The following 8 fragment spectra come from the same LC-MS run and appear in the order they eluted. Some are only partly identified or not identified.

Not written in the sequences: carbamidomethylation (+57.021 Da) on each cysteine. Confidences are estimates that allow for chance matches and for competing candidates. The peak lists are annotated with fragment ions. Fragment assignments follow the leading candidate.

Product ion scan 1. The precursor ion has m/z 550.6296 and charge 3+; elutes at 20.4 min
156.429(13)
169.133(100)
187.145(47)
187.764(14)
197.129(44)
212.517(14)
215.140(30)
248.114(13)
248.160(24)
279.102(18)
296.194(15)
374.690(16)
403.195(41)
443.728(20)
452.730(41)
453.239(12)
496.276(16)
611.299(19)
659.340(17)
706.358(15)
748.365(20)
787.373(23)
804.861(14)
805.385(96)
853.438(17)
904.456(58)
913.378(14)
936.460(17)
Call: unknown
Neutral mass: 1648.867 Da

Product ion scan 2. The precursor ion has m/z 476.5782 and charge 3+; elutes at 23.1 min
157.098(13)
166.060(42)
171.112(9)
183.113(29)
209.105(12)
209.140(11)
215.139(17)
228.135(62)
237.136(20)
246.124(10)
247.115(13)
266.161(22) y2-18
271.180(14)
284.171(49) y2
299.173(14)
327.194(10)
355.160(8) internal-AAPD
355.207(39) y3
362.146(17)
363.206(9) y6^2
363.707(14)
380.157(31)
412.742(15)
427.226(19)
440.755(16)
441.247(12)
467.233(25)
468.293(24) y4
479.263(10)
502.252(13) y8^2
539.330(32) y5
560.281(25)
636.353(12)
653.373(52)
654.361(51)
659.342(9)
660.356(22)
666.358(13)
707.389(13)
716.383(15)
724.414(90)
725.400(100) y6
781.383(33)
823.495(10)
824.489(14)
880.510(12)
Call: AGGAAPDYWALAHK (0.85); alternatively something else (0.15)
Neutral mass: 1426.713 Da; Order not shown by the fragments: A1-P6, D7-Y8, H13-K14

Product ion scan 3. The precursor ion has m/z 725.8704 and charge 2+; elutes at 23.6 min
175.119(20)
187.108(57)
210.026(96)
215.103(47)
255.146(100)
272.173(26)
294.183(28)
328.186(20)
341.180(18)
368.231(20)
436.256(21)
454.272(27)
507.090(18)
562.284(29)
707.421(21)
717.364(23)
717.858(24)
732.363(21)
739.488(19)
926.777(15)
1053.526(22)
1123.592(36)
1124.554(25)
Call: unknown
Neutral mass: 1449.726 Da

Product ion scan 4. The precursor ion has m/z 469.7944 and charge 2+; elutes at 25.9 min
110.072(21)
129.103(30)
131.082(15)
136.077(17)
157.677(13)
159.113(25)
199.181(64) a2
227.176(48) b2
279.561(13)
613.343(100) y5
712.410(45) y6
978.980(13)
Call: IIVPLNNR (0.70); alternatively something else (0.30)
Neutral mass: 937.574 Da

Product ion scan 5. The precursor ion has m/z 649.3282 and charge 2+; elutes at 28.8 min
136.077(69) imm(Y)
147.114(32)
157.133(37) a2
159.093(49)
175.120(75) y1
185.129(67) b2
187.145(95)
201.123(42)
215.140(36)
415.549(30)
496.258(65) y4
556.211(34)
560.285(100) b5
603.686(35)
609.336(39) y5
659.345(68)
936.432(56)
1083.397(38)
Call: LALDM(+15.99)EISAYR (0.85); alternatively something else (0.15)
Neutral mass: 1296.642 Da; Order not shown by the fragments: L1-A2, L3-M5, S8-Y10

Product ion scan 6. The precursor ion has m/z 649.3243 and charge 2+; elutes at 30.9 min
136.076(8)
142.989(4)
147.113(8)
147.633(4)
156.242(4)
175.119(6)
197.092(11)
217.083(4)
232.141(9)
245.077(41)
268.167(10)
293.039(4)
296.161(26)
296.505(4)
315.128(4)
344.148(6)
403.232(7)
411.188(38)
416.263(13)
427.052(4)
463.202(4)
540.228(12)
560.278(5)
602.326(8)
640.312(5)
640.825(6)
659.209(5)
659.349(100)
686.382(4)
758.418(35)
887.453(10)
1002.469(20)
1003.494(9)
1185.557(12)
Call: not identified
Neutral mass: 1296.634 Da

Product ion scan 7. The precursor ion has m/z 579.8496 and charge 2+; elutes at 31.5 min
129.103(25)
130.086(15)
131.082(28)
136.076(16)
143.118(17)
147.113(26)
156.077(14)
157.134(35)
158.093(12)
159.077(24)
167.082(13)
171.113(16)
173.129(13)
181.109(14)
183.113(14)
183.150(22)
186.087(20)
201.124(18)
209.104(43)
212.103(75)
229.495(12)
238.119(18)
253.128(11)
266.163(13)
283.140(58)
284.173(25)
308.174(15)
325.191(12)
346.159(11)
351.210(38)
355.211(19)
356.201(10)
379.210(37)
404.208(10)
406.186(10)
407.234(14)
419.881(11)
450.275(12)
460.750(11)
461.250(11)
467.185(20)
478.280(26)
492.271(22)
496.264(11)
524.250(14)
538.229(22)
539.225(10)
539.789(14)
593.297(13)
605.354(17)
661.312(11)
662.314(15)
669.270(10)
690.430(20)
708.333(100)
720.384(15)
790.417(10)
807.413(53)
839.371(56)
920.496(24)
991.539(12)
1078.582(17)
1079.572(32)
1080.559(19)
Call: not identified
Neutral mass: 1157.685 Da

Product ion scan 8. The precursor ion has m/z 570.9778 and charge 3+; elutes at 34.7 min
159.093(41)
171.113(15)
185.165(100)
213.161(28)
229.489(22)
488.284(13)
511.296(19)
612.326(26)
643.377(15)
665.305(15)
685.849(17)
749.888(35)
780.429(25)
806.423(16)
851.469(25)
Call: no peptide assigned
Neutral mass: 1709.912 Da

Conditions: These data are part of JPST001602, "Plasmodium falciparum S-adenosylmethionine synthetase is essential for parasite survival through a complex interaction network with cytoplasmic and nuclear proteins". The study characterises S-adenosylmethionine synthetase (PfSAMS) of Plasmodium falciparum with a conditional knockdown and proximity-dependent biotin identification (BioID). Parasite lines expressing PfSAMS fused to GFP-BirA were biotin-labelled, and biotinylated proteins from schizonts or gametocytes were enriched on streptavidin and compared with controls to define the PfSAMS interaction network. Recorded for this sample: organism: Plasmodium falciparum; strain: NF54; extract: streptavidin pull-down of biotinylated proteins; method: nanoLC-MS/MS Orbitrap Exploris 480 DDA positive mode. Proteolysis was carried out with trypsin. Fragmentation was carried out by HCD.